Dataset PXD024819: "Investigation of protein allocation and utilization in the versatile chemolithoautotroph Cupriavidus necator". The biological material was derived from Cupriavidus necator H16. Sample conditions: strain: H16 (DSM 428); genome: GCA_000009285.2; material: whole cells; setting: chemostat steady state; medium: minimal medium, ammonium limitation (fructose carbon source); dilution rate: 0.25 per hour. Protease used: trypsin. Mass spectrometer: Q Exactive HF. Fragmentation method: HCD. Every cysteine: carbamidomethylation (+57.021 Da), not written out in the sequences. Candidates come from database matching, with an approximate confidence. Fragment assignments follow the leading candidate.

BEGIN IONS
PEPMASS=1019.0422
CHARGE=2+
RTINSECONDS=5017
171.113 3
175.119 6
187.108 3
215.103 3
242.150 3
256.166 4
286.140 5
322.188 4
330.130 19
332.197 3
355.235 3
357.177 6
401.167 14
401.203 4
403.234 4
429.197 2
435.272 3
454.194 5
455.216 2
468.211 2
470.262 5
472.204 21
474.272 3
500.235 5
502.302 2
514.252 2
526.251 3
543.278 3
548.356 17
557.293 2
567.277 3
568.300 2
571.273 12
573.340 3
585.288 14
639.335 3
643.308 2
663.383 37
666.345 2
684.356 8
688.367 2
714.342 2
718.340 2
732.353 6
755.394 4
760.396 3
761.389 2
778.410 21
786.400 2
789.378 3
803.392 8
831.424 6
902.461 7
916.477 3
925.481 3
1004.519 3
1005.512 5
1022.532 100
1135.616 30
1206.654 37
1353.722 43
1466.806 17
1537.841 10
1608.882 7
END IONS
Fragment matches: y1+ 175.119; y2+ 322.188; y3+ 435.272; y4+ 548.356; y5+ 663.383; y6+ 778.410; y7+ 925.481; y8+ 1022.532; y9+ 1135.616; y10+ 1206.654; y11+ 1353.722; y12+ 1466.806; y13+ 1537.841; y14+ 1608.882; b2+ 215.103; b3+ 330.130; b4+ 429.197; b5+ 500.235; b6+ 571.273; b7+ 684.356; b8+ 831.424; b9+ 902.461; y6-H2O+ 760.396; y6-NH3+ 761.389; y8-H2O+ 1004.519; y8-NH3+ 1005.512; b7-H2O+ 666.345; a2+ 187.108; a4+ 401.203; a6+ 543.278; internal-VA 171.113; internal-VAA 242.150; internal-AAL 256.166; internal-DVA 286.140; internal-ALF 332.197; internal-VAAL 355.235; internal-DVAA 357.177; internal-DDVA 401.167; internal-AALF 403.234
Leading candidate: VDDVAALFALPFN(+0.98)DLLFR 99%
Modifications: deamidation on N13 | Elemental formula: C97H145N21O27 | Intensity explained: 81% | Protein: Biotin synthase (bioB, Q0KF86) | Location: 35-52 | Protein's organism: Cupriavidus necator | Measured neutral mass: 2036.070 Da | Residues whose order the peaks leave open: V1-D2